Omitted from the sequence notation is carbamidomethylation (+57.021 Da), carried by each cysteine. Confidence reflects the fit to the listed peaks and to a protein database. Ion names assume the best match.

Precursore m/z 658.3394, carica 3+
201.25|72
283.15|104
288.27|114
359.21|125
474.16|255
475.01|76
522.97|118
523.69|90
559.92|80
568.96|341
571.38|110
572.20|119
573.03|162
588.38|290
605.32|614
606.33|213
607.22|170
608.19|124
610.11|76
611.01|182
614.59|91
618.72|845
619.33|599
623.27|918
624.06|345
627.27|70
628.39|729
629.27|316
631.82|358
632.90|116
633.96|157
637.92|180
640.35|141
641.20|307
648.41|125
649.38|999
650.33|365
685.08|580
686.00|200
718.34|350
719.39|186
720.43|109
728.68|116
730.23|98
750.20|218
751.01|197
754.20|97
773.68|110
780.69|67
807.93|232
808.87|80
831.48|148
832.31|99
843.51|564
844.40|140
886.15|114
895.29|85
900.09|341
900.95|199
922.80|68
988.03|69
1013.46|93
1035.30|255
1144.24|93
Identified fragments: 288.27 [y2], 359.21 [y3], 474.16 [y4], 605.32 [y5], 718.34 [y6], 831.48 [y7], 773.68 [y14++], 922.80 [y17++], 641.20 [b6], 1013.46 [b10], 572.20 [b11++], 628.39 [b12++], 685.08 [b13++], 750.20 [b14++], 807.93 [b15++], 843.51 [b16++], 900.09 [b17++], 623.27 [b6-H2O], 619.33 [b12-H2O++], 475.01 [y4 iso1], 606.33 [y5 iso1], 719.39 [y6 iso1], 832.31 [y7 iso1]
Proposed sequence: KAEVNVDEGAEIIMDAIR (confidence 99%)
Chemical formula: C83H141N23O30S
Mass error: +1.4 ppm
Cleavages seen: 11 of 17
Precursor neutral mass: 1971.996 Da

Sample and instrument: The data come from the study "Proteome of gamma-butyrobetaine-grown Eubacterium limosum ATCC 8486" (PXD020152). The sample is from Eubacterium limosum. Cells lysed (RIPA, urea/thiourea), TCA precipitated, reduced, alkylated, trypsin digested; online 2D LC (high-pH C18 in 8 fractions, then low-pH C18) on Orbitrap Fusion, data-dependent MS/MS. The protein sample was treated with trypsin for digestion. Instrument = Orbitrap Fusion. Fragment m/z values are accurate only to about 0.5.